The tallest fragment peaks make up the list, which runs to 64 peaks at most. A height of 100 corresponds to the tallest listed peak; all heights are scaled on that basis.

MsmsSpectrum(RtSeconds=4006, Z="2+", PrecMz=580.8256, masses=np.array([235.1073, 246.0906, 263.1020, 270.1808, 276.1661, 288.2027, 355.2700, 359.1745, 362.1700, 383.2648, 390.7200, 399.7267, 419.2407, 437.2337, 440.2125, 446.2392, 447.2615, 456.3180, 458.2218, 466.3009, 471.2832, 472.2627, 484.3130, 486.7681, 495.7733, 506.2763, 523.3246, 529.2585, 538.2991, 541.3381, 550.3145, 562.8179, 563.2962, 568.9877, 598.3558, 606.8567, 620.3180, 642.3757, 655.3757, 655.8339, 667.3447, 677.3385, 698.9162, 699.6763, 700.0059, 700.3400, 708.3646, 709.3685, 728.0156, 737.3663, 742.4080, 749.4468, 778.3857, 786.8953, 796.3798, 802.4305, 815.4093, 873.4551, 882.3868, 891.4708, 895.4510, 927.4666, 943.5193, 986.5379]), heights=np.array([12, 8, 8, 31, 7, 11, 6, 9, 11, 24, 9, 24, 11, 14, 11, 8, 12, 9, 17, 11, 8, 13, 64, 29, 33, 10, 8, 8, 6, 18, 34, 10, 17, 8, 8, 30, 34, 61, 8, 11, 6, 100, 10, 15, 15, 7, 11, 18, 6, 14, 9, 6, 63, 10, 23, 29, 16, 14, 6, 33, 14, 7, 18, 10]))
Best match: GIVLTGGGSMLR
Conf.: 99%
Mods: none
Monoisotopic mass: 1159.6383 Da
Intensity explained: 52%
Measured neutral mass: 1159.637 Da
Marked peaks:
mz,ion
270.1808,b3
288.2027,y2
355.2700,a4
383.2648,b4
419.2407,y3
437.2337,y9-H2O++
446.2392,y9++
456.3180,a5
466.3009,b5-H2O
484.3130,b5
486.7681,y10-H2O++
495.7733,y10++
506.2763,y4
523.3246,b6-H2O
541.3381,b6
563.2962,y5
598.3558,b7
620.3180,y6
655.3757,b8
677.3385,y7
742.4080,b9
778.3857,y8
873.4551,b10
891.4708,y9
986.5379,b11

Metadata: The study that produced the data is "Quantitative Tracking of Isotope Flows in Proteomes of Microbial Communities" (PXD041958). The sample: organism: acid mine drainage microbial community; material: biofilm; time: time point 0; setting: laboratory bioreactor, 40 °C, aerobic. Digestion: trypsin. Spectra were acquired by CID fragmentation; the instrument was LTQ Orbitrap Velos.